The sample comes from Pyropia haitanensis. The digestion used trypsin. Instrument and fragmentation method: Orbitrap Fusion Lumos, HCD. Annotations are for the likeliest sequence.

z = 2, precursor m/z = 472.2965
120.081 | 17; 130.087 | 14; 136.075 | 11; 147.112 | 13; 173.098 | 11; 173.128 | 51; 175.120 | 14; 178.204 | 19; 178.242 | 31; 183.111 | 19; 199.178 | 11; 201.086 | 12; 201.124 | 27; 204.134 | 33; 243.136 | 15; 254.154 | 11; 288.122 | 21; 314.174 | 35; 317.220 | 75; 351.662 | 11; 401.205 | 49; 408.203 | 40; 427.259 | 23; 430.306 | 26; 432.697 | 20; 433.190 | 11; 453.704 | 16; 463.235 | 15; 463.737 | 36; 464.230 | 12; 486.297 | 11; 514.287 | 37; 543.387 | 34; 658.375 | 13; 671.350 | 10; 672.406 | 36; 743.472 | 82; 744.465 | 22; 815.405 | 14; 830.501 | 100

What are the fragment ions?
  147.112 y1 +K
  204.134 y2 +G
  317.220 y3 +L
  430.306 y4 +I
  543.387 y5 +L
  743.472 y7 +AE
  830.501 y8 +S
  201.124 b2 +LS
  401.205 b4 +AE
  514.287 b5 +L
  130.087 y1-NH3
  183.111 b2-H2O
  254.154 b3-H2O
  173.128 a2
  486.297 a5
  201.086 AE internal
  243.136 EL internal
  288.122 SAE internal
  314.174 AEL internal
  427.259 AELI internal

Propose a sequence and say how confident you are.
LSAELILGK
Posterior probability: 99%

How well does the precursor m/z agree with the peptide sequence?
The calculated value is m/z 472.2948, and the resulting error is +3.7 ppm.

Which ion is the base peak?
The ion observed at m/z 830.501 is y8. It represents the last 8 residues (SAELILGK), charge 1+.

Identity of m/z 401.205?
The peak at m/z 401.205 is the ion b4, which here means the first 4 residues (LSAE), charge 1+.